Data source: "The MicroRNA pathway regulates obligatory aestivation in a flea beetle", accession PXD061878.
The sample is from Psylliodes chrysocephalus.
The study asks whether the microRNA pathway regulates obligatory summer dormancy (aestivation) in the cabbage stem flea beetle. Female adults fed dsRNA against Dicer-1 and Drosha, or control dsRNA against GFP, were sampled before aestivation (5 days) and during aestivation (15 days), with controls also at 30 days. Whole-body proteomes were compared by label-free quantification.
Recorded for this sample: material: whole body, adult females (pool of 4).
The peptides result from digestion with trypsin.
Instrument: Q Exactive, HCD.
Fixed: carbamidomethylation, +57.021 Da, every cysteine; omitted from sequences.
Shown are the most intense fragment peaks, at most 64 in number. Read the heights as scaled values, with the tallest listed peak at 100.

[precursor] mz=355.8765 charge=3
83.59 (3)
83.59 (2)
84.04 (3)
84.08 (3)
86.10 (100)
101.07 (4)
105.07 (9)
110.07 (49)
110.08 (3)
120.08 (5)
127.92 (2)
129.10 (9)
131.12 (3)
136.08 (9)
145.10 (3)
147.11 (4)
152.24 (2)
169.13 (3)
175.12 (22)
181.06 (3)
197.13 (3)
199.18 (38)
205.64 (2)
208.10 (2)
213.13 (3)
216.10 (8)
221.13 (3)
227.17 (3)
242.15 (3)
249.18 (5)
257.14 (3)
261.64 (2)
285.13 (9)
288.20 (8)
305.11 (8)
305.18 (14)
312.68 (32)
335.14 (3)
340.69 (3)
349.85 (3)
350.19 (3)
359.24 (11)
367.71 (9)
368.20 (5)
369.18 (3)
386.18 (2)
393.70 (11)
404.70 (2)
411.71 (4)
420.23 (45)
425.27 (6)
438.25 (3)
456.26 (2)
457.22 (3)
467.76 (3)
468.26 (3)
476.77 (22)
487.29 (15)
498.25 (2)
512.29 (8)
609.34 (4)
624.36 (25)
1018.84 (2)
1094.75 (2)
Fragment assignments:
m/z 86.10: L/I immonium
m/z 110.07: H immonium
m/z 420.23: y7 2+
m/z 199.18: a2
m/z 312.68: y5 2+
m/z 624.36: y5
m/z 476.77: y8 2+
m/z 175.12: y1
m/z 487.29: y4
m/z 359.24: y3
m/z 288.20: y2
m/z 216.10: internal SQ
m/z 368.20: y6-NH3 2+
m/z 411.71: y7-NH3 2+
m/z 101.07: Q immonium
m/z 84.04: Q-NH3 immonium
m/z 227.17: b2
m/z 468.26: y8-NH3 2+
m/z 467.76: y8-H2O 2+
Candidates, best first:
1. LLSQHQAIR: high, 99%
Molecular formula: C46H80N16O13 | Theoretical neutral mass: 1064.6091 Da | Matched intensity: 68% | Backbone bonds with an ion: 7 of 8 | Residues whose order the peaks leave open: S3-Q4